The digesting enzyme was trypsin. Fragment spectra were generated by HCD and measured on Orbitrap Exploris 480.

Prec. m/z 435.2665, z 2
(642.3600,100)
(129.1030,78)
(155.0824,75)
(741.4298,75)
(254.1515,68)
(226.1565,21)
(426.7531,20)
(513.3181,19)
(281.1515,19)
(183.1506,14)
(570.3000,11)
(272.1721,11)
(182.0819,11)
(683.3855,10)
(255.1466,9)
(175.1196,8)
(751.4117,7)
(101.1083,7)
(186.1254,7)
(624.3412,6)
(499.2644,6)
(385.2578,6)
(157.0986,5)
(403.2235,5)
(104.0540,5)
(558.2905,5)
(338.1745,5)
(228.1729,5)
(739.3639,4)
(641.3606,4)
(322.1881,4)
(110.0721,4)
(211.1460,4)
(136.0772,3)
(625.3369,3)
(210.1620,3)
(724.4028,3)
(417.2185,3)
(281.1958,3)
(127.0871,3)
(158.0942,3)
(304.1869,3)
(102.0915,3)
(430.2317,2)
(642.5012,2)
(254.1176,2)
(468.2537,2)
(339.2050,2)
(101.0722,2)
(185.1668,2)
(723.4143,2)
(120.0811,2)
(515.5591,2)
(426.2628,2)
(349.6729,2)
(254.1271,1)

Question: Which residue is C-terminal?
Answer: Arginine, written R.

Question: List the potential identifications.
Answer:
- KVEQLPR (0.99)

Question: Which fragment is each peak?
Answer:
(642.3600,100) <y5>
(129.1030,78) <none>
(155.0824,75) <none>
(741.4298,75) <y6>
(254.1515,68) <none>
(226.1565,21) <none>
(426.7531,20) <prec-NH3^2>
(513.3181,19) <y4>
(281.1515,19) <none>
(183.1506,14) <none>
(570.3000,11) <none>
(272.1721,11) <y2>
(182.0819,11) <none>
(683.3855,10) <none>
(255.1466,9) <y2-NH3>
(175.1196,8) <y1>
(751.4117,7) <none>
(101.1083,7) <a1>
(186.1254,7) <none>
(624.3412,6) <none>
(499.2644,6) <none>
(385.2578,6) <y3>
(157.0986,5) <none>
(403.2235,5) <none>
(104.0540,5) <none>
(558.2905,5) <none>
(338.1745,5) <none>
(228.1729,5) <b2>
(739.3639,4) <none>
(641.3606,4) <none>
(322.1881,4) <none>
(110.0721,4) <none>
(211.1460,4) <b2-NH3>
(136.0772,3) <none>
(625.3369,3) <y5-NH3>
(210.1620,3) <b2-H2O>
(724.4028,3) <y6-NH3>
(417.2185,3) <none>
(281.1958,3) <none>
(127.0871,3) <none>
(158.0942,3) <y1-NH3>
(304.1869,3) <none>
(102.0915,3) <none>
(430.2317,2) <none>
(642.5012,2) <none>
(254.1176,2) <none>
(468.2537,2) <none>
(339.2050,2) <b3-H2O>
(101.0722,2) <Imm-Q>
(185.1668,2) <none>
(723.4143,2) <y6-H2O>
(120.0811,2) <none>
(515.5591,2) <none>
(426.2628,2) <prec-H2O^2>
(349.6729,2) <none>
(254.1271,1) <none>

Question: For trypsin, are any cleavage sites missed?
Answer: Total missed: 1 (after K1).

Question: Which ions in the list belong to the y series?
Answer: y1, y2, y3, y4, y5 and y6.

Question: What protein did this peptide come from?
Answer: Acetolactate synthase (DEACI_2360, A0A8S0VX83), residues 132 to 138.

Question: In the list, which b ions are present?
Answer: b2.